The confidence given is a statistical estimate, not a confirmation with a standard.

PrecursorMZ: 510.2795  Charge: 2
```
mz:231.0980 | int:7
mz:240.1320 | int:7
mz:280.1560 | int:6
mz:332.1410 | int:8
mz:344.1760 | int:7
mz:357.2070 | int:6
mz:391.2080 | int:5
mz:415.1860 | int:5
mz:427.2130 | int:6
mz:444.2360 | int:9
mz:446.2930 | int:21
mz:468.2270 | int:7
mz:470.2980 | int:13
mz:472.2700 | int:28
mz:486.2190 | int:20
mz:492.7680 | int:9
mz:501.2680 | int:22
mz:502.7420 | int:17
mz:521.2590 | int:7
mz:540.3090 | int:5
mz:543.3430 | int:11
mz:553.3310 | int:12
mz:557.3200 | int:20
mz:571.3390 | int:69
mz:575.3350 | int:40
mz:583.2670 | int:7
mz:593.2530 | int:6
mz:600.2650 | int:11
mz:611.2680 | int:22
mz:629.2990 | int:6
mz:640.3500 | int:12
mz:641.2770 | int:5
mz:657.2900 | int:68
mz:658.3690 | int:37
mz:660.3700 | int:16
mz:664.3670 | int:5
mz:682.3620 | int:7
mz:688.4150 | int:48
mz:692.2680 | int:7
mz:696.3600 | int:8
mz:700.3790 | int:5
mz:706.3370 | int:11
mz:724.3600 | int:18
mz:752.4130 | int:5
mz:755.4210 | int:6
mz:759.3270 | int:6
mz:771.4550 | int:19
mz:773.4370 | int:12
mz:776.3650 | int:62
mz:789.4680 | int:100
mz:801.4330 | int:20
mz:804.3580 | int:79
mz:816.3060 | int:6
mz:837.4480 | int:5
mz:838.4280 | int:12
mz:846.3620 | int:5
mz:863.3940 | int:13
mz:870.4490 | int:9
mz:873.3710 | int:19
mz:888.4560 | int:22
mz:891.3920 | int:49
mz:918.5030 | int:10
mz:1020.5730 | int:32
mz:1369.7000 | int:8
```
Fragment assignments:
y4	446.2930
y5	575.3350
y6	688.4150
y7	789.4680
y8	918.5030
b2	231.0980
b3	332.1410
b7	801.4330
b8	888.4560
y5-H2O	557.3200
y7-H2O	771.4550
b4-H2O	427.2130
b8-H2O	870.4490
a7	773.4370
p-H2O^2	501.2680
int(ETL)	344.1760
int(EKV)	357.2070
int(EKVS)	444.2360
int(LEKV)	470.2980
int(TLEK)	472.2700
Candidate: TETLEKVSI - near certain, 99%
Matched intensity: 37%
Bonds covered: 7 of 8
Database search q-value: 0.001
Protein match: Plectin (PLEC, Q15149)
Position in protein: 4423-4431
Species: Homo sapiens
Precursor neutral mass: 1018.544 Da
Residues whose order the peaks leave open: K6-V7

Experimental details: Origin (species): Homo sapiens. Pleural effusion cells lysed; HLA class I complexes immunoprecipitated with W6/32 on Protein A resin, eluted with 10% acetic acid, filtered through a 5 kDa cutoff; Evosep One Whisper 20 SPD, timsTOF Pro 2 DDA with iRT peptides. Conditions of this sample: material: pleural effusion cells; clinical group: epithelioid malignant pleural mesothelioma; extract: HLA class I peptides (W6/32 immunoprecipitation). These are peptides measured without any protease digest. Instrument: Bruker Daltonics timsTOF series.